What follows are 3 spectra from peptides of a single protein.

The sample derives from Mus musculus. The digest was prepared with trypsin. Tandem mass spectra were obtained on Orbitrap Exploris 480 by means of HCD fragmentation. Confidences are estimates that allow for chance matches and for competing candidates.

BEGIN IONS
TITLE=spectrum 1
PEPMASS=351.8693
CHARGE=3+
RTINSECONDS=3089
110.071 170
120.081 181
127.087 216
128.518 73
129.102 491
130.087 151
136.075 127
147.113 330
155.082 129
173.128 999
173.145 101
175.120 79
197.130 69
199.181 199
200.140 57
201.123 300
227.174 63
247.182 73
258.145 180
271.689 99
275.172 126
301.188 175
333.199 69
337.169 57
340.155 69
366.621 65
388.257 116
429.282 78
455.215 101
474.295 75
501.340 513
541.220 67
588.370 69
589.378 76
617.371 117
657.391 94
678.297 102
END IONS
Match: GPELDLKGPK
Match probability: 0.99
Interpreted peaks:
a2 127.087
y1-H2O 129.102
y1-NH3 130.087
y1 147.113
b2 155.082
y5²⁺ 271.689
y3 301.188
y4 429.282
int(PELD) 455.215
y6 657.391

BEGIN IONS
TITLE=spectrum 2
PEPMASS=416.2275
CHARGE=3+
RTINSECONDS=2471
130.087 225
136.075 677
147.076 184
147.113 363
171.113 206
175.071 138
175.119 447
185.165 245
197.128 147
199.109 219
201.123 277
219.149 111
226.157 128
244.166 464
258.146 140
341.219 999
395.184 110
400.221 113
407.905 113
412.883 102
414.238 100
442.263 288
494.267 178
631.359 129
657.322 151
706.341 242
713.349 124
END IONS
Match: VKGEYEVTPPK
Match probability: 0.99
Interpreted peaks:
y1-NH3 130.087
Y immonium 136.075
y1 147.113
y3²⁺ 171.113
b4-NH3²⁺ 199.109
int(VT) 201.123
y2-H2O 226.157
y2 244.166
y3 341.219
b4 414.238
y4 442.263
b6 706.341

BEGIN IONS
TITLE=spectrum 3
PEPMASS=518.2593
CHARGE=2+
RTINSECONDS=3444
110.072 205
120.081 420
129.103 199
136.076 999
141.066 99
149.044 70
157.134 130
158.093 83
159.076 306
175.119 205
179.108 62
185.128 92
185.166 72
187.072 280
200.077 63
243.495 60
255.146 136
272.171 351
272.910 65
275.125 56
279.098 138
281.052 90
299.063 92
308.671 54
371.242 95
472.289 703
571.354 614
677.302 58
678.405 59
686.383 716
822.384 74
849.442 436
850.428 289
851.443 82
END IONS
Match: GEYDVTVPR
Match probability: 0.99
Interpreted peaks:
Y immonium 136.076
y1-NH3 158.093
a2 159.076
y1 175.119
b2 187.072
y2-NH3 255.146
y2 272.171
int(YD) 279.098
y3 371.242
y4 472.289
y5 571.354
y6 686.383
y7 849.442

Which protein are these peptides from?
AHNAK nucleoprotein (Ahnak, E9Q616).